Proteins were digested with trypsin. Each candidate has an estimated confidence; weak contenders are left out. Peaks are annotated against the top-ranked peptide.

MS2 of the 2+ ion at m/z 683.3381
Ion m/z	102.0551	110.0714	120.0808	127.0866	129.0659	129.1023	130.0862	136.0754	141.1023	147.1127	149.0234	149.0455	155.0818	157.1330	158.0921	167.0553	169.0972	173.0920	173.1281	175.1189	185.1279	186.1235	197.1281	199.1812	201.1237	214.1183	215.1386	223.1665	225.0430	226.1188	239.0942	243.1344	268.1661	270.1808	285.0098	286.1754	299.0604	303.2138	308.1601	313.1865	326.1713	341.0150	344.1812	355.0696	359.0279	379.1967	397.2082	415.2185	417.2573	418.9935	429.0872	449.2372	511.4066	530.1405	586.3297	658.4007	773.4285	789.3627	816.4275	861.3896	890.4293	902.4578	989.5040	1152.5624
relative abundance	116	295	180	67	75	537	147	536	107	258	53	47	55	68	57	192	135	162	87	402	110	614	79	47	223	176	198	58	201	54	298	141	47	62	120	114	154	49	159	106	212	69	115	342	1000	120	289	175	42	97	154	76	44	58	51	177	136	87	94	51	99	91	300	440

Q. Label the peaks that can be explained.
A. y1+ 175.1189, y2+ 303.2138, y3+ 417.2573, y5+ 658.4007, y6+ 773.4285, y8+ 989.5040, y9+ 1152.5624, b2+ 214.1183, y1-NH3+ 158.0921, a2+ 186.1235, imm(E) 102.0551, imm(Y) 136.0754

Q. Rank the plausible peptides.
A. NVYSEDQLNKR, probability 0.99

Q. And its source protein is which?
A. CUB domain-containing protein (A0A5K4FE65), residues 402 to 412.